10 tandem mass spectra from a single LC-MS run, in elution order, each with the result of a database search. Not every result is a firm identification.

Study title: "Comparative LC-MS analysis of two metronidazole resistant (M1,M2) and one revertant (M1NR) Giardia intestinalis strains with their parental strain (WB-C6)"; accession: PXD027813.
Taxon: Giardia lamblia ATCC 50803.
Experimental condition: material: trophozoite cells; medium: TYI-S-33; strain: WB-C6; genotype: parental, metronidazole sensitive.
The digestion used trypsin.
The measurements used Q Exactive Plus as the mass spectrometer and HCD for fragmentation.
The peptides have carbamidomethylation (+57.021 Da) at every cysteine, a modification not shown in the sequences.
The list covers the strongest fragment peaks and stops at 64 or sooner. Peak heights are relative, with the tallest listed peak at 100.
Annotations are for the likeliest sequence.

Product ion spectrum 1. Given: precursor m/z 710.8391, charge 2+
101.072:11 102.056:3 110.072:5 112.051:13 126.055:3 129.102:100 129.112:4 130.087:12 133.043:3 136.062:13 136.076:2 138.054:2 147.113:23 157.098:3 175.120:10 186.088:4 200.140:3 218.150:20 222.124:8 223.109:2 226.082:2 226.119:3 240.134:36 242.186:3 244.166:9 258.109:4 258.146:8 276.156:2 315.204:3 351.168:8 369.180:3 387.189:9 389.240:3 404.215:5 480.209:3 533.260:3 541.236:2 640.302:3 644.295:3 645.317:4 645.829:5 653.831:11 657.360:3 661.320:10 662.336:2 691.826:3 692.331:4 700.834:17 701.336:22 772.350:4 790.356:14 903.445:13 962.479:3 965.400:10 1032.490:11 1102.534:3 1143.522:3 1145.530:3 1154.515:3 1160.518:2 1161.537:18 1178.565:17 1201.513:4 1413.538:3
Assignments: [(147.113, "y1"), (218.150, "y2"), (404.215, "y4"), (533.260, "y5"), (661.320, "y6"), (790.356, "y7"), (903.445, "y8"), (1032.490, "y9"), (1161.537, "y10"), (645.317, "y11++"), (258.146, "b2"), (387.189, "b3"), (1201.513, "b10"), (129.102, "y1-H2O"), (130.087, "y1-NH3"), (200.140, "y2-H2O"), (644.295, "y6-NH3"), (772.350, "y7-H2O"), (1143.522, "y10-H2O"), (240.134, "b2-H2O"), (369.180, "b3-H2O"), (102.056, "a1"), (700.834, "precursor-H2O++"), (701.336, "precursor-NH3++"), (258.109, "int. EQ"), (101.072, "immonium Q")]
Sequence: EKEELEQEADAK isolated at M+2
Confidence: 99%
Modifications: none; Bond coverage: 10 of 11; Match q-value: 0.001; Protein match: Leucine-rich repeat protein (GL50803_00137750, A8B3H2); Protein positions: 616-627; Protein's organism: Giardia intestinalis; Observed mass: 1419.664 Da (M+2 peak); Stretches of unproven order: A9-D10

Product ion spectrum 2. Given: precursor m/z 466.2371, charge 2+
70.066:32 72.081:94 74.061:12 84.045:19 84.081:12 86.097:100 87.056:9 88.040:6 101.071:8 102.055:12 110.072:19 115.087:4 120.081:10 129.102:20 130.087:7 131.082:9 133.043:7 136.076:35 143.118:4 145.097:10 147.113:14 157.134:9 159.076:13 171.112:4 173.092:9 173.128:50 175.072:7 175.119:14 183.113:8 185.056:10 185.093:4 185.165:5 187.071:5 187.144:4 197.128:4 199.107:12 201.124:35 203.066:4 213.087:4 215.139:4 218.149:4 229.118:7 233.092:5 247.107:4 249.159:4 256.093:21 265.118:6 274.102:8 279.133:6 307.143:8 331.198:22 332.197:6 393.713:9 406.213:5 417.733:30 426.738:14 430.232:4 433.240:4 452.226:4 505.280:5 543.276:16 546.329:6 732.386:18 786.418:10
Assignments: [(147.113, "y1"), (331.198, "y3"), (543.276, "y5"), (203.066, "b2"), (274.102, "b3"), (129.102, "y1-H2O"), (130.087, "y1-NH3"), (185.056, "b2-H2O"), (256.093, "b3-H2O"), (88.040, "a1"), (175.072, "a2"), (70.066, "immonium P"), (84.081, "immonium K-NH3"), (86.097, "immonium L/I")]
Sequence: DSALPDPSK isolated at M+2
Confidence: 70%
Also possible: none of these (confidence 30%)
Observed mass: 930.460 Da (M+2 peak)

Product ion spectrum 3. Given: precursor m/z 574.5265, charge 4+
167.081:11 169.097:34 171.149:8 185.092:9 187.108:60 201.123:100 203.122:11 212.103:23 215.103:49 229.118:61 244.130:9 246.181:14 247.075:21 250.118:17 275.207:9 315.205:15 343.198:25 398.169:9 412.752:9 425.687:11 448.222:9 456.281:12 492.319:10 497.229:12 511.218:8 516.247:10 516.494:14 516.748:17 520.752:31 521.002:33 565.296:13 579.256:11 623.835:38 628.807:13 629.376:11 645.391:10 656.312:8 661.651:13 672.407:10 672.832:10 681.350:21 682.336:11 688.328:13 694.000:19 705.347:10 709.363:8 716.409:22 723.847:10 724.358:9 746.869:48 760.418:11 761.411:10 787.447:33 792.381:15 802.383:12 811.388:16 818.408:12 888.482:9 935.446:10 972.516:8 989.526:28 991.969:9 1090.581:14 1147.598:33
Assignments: [(246.181, "y2"), (492.319, "y4"), (629.376, "y5"), (716.409, "y6"), (787.447, "y7"), (723.847, "y14++"), (792.381, "y15++"), (991.969, "y19++"), (661.651, "y19+++"), (694.000, "y20+++"), (520.752, "y20++++"), (215.103, "b2"), (187.108, "a2"), (398.169, "int. PNGE"), (521.002, "y20++++ iso1")]
Sequence: VDPNGEVHTDGNSGQASHFVVK isolated at M+1
Confidence: 90%
Modifications: none; Bond coverage: 9 of 21; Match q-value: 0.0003; Protein match: Fibroblast growth factor family protein (GL50803_0024451, A8BGY8); Protein positions: 65-86; Protein's organism: Giardia intestinalis; Observed mass: 2294.077 Da (M+1 peak); Stretches of unproven order: V1-D2, N4-V7, T9-Q15, F19-V20, V21-K22

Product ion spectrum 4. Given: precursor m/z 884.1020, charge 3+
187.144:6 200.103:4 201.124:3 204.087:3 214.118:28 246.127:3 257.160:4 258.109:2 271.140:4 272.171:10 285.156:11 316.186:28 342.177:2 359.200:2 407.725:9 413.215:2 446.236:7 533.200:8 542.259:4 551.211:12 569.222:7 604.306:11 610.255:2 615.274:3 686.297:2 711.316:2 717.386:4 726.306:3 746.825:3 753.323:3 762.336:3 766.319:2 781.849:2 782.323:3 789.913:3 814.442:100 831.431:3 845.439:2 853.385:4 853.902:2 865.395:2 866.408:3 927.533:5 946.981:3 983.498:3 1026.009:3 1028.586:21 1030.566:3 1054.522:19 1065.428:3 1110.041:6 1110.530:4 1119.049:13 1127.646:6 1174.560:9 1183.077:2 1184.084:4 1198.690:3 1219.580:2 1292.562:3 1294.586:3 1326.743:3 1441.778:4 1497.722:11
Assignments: [(359.200, "y3"), (446.236, "y4"), (604.306, "y6"), (717.386, "y7"), (814.442, "y8"), (407.725, "y8++"), (927.533, "y9"), (1028.586, "y10"), (1127.646, "y11"), (1198.690, "y12"), (1326.743, "y13"), (1441.778, "y14"), (789.913, "y15++"), (946.981, "y18++"), (1026.009, "y20++"), (1054.522, "y21++"), (1119.049, "y22++"), (1183.077, "y23++"), (214.118, "b3"), (285.156, "b4"), (413.215, "b5"), (542.259, "b6"), (726.306, "b15++"), (342.177, "y3-NH3"), (845.439, "y16-NH3++"), (1110.041, "y22-H2O++"), (1110.530, "y22-NH3++"), (1174.560, "y23-NH3++"), (753.323, "b16-NH3++"), (853.385, "b18-NH3++"), (257.160, "a4"), (200.103, "int. AQ"), (201.124, "int. VT"), (258.109, "int. QE"), (271.140, "int. AAQ")]
Sequence: AAAAQEGSAADQHDQAVTIPISASPSR isolated at M+1
Confidence: 99%
Modifications: none; Bond coverage: 18 of 26; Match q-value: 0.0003; Protein match: protein-tyrosine-phosphatase (GL50803_009270, A8BAI9); Protein positions: 335-361; Protein's organism: Giardia intestinalis; Observed mass: 2649.284 Da (M+1 peak); Stretches of unproven order: S8-A9, A10-Q12, S22-A23, P25-R27

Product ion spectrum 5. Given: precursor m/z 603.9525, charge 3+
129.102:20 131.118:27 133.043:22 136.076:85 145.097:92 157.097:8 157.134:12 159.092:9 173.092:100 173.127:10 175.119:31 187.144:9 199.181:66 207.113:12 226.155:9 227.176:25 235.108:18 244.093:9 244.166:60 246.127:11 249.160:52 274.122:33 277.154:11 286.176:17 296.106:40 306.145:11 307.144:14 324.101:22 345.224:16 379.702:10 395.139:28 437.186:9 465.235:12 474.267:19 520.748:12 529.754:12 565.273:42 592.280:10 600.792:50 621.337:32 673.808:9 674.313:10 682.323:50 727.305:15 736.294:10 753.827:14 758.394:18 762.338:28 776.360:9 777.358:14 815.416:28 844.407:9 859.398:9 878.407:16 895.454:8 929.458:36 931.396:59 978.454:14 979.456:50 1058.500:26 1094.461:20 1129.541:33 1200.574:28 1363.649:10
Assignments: [(175.119, "y1"), (345.224, "y3"), (474.267, "y4"), (621.337, "y5"), (758.394, "y6"), (379.702, "y6++"), (815.416, "y7"), (929.458, "y8"), (465.235, "y8++"), (1058.500, "y9"), (529.754, "y9++"), (1129.541, "y10"), (565.273, "y10++"), (1200.574, "y11"), (600.792, "y11++"), (1363.649, "y12"), (682.323, "y12++"), (762.338, "y13++"), (173.092, "b2"), (286.176, "b3"), (520.748, "y9-H2O++"), (592.280, "y11-NH3++"), (673.808, "y12-NH3++"), (753.827, "y13-NH3++"), (145.097, "a2"), (207.113, "int. YA-CO"), (235.108, "int. YA"), (244.093, "int. EN"), (246.127, "int. LC-CO"), (274.122, "int. LC"), (296.106, "int. CY-CO"), (306.145, "int. YAA"), (324.101, "int. CY"), (395.139, "int. CYA"), (437.186, "int. LCY"), (133.043, "immonium C(cam)"), (136.076, "immonium Y"), (674.313, "y12-NH3++ iso1")]
Sequence: TALCYAAENGHFEAVR isolated at M+1
Confidence: 99%
Modifications: only the fixed ones; Bond coverage: 13 of 15; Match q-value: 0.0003; Protein match: Ankyrin repeat protein 1 (GL50803_005188, A8B595); Protein positions: 131-146; Protein's organism: Giardia intestinalis; Observed mass: 1808.836 Da (M+1 peak); Stretches of unproven order: T1-A2, A14-V15

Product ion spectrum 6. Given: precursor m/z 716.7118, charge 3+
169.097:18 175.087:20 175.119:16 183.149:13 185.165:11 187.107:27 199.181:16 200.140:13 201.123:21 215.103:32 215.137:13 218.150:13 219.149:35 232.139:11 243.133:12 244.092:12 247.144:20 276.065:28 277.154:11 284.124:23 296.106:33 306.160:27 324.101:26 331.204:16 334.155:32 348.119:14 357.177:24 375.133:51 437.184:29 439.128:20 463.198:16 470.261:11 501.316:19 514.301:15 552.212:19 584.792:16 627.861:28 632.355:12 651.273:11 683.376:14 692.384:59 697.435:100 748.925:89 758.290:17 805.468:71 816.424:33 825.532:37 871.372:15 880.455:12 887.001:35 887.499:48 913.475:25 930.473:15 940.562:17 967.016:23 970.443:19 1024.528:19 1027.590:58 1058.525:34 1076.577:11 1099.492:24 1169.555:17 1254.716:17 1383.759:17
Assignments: [(175.119, "y1"), (232.139, "y2"), (501.316, "y5"), (697.435, "y7"), (825.532, "y8"), (940.562, "y9"), (1027.590, "y10"), (514.301, "y10++"), (1254.716, "y12"), (627.861, "y12++"), (1383.759, "y13"), (692.384, "y13++"), (748.925, "y14++"), (805.468, "y15++"), (887.001, "y16++"), (967.016, "y17++"), (1024.528, "y18++"), (215.103, "b2"), (375.133, "b3"), (683.376, "y13-H2O++"), (187.107, "a2"), (201.123, "int. IS"), (215.137, "int. IE-CO"), (243.133, "int. IE"), (244.092, "int. EN"), (276.065, "int. DC"), (277.154, "int. YL"), (296.106, "int. CY-CO"), (324.101, "int. CY"), (357.177, "int. IEN"), (437.184, "int. CYL"), (439.128, "int. DCY"), (470.261, "int. LIEN"), (552.212, "int. DCYL"), (887.499, "y16++ iso1")]
Sequence: VDCYLIENISDKPVAVVGR isolated at M+1
Confidence: 99%
Modifications: only the fixed ones; Bond coverage: 14 of 18; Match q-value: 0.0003; Protein match: Uncharacterized protein (GL50803_002107, A8BH97); Protein positions: 234-252; Protein's organism: Giardia intestinalis; Observed mass: 2147.114 Da (M+1 peak); Stretches of unproven order: N8-I9, P13-V14, A15-V17

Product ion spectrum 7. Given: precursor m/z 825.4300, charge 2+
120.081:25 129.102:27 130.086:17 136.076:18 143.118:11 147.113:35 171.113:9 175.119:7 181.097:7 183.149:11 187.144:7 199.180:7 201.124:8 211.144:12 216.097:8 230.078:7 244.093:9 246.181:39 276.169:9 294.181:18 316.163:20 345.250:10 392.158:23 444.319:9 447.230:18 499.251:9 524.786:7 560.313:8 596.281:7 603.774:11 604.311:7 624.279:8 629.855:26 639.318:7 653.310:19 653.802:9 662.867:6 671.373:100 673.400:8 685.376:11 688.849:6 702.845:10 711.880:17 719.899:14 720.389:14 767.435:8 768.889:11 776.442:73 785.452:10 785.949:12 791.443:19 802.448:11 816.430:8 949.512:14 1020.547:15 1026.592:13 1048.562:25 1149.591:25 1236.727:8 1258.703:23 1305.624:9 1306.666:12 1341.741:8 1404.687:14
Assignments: [(175.119, "y1"), (447.230, "y5"), (560.313, "y6"), (673.400, "y7"), (802.448, "y8"), (949.512, "y9"), (1020.547, "y10"), (1149.591, "y11"), (171.113, "b2"), (499.251, "b5"), (316.163, "y3-NH3"), (143.118, "a2"), (120.081, "immonium F")]
Sequence: GIDNVEAFELIGGASR isolated at M+2
Confidence: 90%
Modifications: none; Bond coverage: 9 of 15; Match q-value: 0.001; Protein match: Heat-shock protein (GL50803_0016412, A8BQB8); Protein positions: 340-355; Protein's organism: Giardia intestinalis; Observed mass: 1648.845 Da (M+2 peak); Stretches of unproven order: G1-I2, D3-V5, G12-S15

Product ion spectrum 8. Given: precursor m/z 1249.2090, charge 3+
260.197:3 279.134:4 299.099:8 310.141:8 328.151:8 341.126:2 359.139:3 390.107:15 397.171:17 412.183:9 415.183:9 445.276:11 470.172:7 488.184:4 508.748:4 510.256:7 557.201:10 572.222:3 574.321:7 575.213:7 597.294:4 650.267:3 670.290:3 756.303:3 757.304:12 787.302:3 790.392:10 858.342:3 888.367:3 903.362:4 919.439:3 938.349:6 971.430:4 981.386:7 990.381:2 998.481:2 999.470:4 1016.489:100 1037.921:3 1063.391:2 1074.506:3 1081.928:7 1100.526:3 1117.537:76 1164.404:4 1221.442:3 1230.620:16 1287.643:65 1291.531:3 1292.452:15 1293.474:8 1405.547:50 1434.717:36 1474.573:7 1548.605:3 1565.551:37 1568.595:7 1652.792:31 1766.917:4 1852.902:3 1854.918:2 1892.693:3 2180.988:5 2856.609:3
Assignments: [(260.197, "y2"), (445.276, "y4"), (574.321, "y5"), (790.392, "y7"), (919.439, "y8"), (1016.489, "y9"), (508.748, "y9++"), (1117.537, "y10"), (1230.620, "y11"), (1287.643, "y12"), (1434.717, "y13"), (1652.792, "y15"), (1852.902, "y17"), (390.107, "b3"), (650.267, "b5"), (1164.404, "b9"), (1292.452, "b11"), (1405.547, "b12"), (990.381, "b17++"), (998.481, "y9-H2O"), (999.470, "y9-NH3"), (938.349, "b16-NH3++"), (1037.921, "b18-H2O++"), (1081.928, "b19-NH3++"), (310.141, "int. PTE-H2O"), (328.151, "int. PTE"), (341.126, "int. CPT-H2O"), (359.139, "int. CPT"), (415.183, "int. PTES"), (488.184, "int. CPTE"), (572.222, "int. PESEE")]
Sequence: DNCIFCGHCGAICPTESISMFGITPESEENAIK isolated at M+1
Confidence: 99%
Modifications: only the fixed ones; Bond coverage: 18 of 32; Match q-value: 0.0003; Protein match: Nitroreductase Fd-NR2 (GL50803_0022677, A8BCL1); Protein positions: 43-75; Protein's organism: Giardia intestinalis; Observed mass: 3744.605 Da (M+1 peak); Stretches of unproven order: D1-C3, I4-F5, C6-C9, G10-A11, C13-E16, S19-M20, S27-E28, N30-A31, I32-K33

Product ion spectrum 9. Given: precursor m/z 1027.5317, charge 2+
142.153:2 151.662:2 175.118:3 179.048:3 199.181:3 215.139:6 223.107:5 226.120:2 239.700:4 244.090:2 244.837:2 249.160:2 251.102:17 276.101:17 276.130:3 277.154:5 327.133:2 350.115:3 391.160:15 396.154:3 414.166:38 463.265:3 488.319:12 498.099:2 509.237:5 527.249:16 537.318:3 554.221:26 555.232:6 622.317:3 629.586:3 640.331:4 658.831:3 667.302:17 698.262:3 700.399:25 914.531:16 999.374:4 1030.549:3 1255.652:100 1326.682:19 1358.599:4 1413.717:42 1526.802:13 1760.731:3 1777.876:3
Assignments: [(175.118, "y1"), (488.319, "y4"), (700.399, "y6"), (914.531, "y8"), (1255.652, "y11"), (1326.682, "y12"), (1413.717, "y13"), (1526.802, "y14"), (251.102, "b2"), (414.166, "b3"), (527.249, "b4"), (640.331, "b5"), (396.154, "b3-H2O"), (509.237, "b4-H2O"), (622.317, "b5-H2O"), (223.107, "a2"), (215.139, "int. TI"), (249.160, "int. YL-CO"), (277.154, "int. YL"), (327.133, "int. YY")]
Sequence: SYYLLSAPEDTIPDSLLR isolated at M+1
Confidence: 90%
Also possible: SYYLLSAPEDTIPDSLIR isolated at M+1 (confidence 5%)
Modifications: none; Bond coverage: 10 of 17; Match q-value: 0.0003; Protein match: Vacuolar protein sorting 25 (GL50803_008329, A8BH59); Protein positions: 98-115; Protein's organism: Giardia intestinalis; Observed mass: 2053.049 Da (M+1 peak); Stretches of unproven order: S1-Y2, P8-D10, T11-I12, P13-D14, S15-L17

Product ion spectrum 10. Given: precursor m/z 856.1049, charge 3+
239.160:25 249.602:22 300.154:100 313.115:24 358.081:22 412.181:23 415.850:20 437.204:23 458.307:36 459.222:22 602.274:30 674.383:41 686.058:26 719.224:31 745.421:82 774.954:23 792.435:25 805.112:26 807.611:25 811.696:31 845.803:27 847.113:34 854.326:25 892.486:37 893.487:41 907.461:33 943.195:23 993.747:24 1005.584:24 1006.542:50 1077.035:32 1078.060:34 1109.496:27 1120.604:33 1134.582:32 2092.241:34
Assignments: [(458.307, "y4"), (674.383, "y6"), (745.421, "y7"), (892.486, "y8"), (1005.584, "y9"), (1120.604, "y10"), (1077.035, "y19++"), (300.154, "b3"), (893.487, "y8 iso1")]
Sequence: ADLLGSFTEHNFIDLFATDLGLR isolated at M+1
Confidence: 90%
Modifications: none; Bond coverage: 8 of 22; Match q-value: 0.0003; Protein match: 26S proteasome regulatory subunit (GL50803_0091643, A0A644EZH6); Protein positions: 1091-1113; Protein's organism: Giardia intestinalis; Observed mass: 2565.293 Da (M+1 peak); Stretches of unproven order: A1-L3, G5-I13, T18-D19, L20-R23